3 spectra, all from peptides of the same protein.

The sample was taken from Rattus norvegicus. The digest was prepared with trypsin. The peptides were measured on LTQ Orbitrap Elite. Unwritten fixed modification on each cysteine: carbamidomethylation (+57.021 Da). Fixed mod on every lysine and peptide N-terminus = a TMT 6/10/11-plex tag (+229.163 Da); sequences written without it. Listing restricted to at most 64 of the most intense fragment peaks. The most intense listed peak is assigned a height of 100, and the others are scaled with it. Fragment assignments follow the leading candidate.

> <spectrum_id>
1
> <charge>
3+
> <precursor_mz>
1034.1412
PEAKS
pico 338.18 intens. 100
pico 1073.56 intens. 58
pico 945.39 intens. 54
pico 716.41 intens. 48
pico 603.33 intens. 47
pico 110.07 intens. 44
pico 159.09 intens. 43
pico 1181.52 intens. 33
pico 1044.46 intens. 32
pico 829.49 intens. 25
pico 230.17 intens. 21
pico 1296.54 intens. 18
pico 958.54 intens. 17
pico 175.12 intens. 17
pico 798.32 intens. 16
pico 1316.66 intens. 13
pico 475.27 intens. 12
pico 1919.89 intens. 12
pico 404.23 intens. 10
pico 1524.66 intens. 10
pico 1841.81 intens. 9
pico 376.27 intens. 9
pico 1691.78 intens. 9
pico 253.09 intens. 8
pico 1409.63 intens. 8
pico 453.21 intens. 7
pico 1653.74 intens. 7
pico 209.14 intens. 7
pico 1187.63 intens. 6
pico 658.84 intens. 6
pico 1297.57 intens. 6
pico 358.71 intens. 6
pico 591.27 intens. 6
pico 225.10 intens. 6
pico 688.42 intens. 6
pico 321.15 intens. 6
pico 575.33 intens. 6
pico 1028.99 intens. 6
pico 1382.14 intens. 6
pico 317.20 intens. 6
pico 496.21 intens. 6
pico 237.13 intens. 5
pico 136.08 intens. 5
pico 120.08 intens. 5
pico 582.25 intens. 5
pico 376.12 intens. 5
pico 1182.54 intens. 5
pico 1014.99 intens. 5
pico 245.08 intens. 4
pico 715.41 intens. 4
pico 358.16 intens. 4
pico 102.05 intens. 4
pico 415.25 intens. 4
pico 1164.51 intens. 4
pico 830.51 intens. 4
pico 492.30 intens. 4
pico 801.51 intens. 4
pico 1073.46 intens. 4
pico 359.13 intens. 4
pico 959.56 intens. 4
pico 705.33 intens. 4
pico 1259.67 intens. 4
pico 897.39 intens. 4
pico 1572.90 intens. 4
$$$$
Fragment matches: 102.05 [imm E], 110.07 [imm H], 120.08 [imm F], 136.08 [imm Y], 159.09 [imm W], 175.12 [y1], 209.14 [int HV-CO], 225.10 [int DH-CO], 230.17 [tag ion], 237.13 [int HV], 245.08 [int ED], 253.09 [int DH], 317.20 [b1], 321.15 [y2-NH3], 338.18 [y2], 358.16 [int LED], 359.13 [int DWG], 376.12 [int MED], 404.23 [b2], 453.21 [y3], 475.27 [b3], 575.33 [a4], 582.25 [y4], 591.27 [y9 2+], 603.33 [b4], 716.41 [b5], 798.32 [y6], 829.49 [b6], 945.39 [y7], 958.54 [b7], 1044.46 [y8], 1073.56 [b8], 1181.52 [y9], 1296.54 [y10], 1316.66 [b10], 1409.63 [y11], 1524.66 [y12], 1691.78 [b13], 1919.89 [b15]
Best match: SSAQLLEDWGMEDIDHVFSEEDYR
Reliability: 0.99

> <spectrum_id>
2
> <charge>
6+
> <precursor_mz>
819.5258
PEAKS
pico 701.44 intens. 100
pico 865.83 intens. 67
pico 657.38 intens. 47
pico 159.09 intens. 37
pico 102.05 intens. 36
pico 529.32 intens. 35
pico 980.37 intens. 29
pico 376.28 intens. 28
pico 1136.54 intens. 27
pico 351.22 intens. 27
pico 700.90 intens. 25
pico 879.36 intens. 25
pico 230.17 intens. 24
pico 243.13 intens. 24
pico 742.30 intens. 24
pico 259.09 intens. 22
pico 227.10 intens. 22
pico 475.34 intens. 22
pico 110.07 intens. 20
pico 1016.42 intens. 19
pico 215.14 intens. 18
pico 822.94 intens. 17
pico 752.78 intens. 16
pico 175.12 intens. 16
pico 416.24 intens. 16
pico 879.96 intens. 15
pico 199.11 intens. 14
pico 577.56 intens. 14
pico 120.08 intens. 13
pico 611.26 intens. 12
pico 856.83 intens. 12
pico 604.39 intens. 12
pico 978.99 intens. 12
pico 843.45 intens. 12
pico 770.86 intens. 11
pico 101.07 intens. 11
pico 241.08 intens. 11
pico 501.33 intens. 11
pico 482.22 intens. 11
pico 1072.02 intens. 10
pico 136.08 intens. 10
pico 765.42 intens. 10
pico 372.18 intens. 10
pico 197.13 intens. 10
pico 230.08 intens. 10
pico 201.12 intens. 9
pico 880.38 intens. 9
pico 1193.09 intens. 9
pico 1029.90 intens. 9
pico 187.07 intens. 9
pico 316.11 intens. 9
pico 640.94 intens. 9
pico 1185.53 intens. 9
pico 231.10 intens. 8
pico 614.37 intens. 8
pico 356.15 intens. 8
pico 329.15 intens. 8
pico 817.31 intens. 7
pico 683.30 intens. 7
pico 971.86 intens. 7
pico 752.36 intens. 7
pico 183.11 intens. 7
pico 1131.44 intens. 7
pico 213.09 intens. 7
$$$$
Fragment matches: 101.07 [imm Q], 102.05 [imm E], 110.07 [imm H], 120.08 [imm F], 159.09 [imm W], 175.12 [y1], 187.07 [int EG], 199.11 [int PE-CO], 213.09 [int DP], 215.14 [int EI-CO], 227.10 [int PE], 230.08 [int DN], 230.17 [tag ion], 231.10 [int EE-CO], 241.08 [int EE-H2O], 243.13 [int EI], 259.09 [int EE], 316.11 [int EGE], 329.15 [int VGGD], 356.15 [int PEE], 372.18 [int EEI], 416.24 [b2], 482.22 [y3], 501.33 [a3], 529.32 [b3], 577.56 [y13 3+], 611.26 [y4], 657.38 [b4], 700.90 [b8 2+], 742.30 [y5], 752.78 [y11 2+], 765.42 [b9 2+], 817.31 [y12 2+], 822.94 [b10 2+], 843.45 [b5], 856.83 [y13-H2O 2+], 865.83 [y13 2+], 879.36 [y6], 879.96 [b11 2+], 978.99 [b13-H3PO4 2+], 980.37 [y16 2+], 1016.42 [y7], 1029.90 [y17 2+], 1072.02 [b15-H3PO4 2+], 1131.44 [y8], 1136.54 [b16-H3PO4 2+], 1185.53 [b16 2+], 1193.09 [b17-H3PO4 2+]
Best match: EGIQWEAKEDNS[Phospho]EGEEILEEVGGDPEEEDDHHMEFCR
Reliability: 0.99

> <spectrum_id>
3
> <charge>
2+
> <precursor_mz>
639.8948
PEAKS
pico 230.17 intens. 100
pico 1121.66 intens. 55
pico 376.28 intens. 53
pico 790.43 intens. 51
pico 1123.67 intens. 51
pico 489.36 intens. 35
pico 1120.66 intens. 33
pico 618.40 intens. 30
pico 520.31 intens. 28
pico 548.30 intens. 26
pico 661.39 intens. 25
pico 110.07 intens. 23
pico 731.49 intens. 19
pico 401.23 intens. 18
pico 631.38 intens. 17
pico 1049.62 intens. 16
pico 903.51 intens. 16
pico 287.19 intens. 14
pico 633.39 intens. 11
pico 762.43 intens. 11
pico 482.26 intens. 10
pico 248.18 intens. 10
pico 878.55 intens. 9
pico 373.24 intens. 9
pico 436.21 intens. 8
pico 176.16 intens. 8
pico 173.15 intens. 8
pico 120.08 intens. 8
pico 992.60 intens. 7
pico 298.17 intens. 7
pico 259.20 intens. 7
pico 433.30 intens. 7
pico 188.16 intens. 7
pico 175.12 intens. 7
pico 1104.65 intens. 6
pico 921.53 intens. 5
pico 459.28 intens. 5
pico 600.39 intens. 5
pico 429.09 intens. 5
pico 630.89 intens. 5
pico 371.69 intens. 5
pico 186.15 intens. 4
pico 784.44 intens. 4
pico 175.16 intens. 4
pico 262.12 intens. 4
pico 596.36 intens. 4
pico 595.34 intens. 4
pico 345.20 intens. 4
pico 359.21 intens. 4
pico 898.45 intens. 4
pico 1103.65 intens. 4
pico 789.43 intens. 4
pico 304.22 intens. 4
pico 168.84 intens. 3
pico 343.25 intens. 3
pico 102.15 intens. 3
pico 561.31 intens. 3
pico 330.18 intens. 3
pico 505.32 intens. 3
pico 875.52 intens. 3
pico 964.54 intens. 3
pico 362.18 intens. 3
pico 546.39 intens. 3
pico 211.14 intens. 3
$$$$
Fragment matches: 120.08 [imm F], 230.17 [tag ion], 259.20 [a1], 262.12 [int NF], 287.19 [b1], 373.24 [a2], 376.28 [y1], 401.23 [b2], 489.36 [y2], 520.31 [a3], 548.30 [b3], 600.39 [y3-H2O], 618.40 [y3], 630.89 [p-H2O 2+], 631.38 [p-NH3 2+], 633.39 [a4], 661.39 [b4], 731.49 [y4], 762.43 [a5], 790.43 [b5], 875.52 [a6], 878.55 [y5], 903.51 [b6], 992.60 [y6]
Best match: GNFLEIK
Reliability: 0.99

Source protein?
Chromodomain-helicase-DNA-binding protein 4 (Chd4, E9PU01).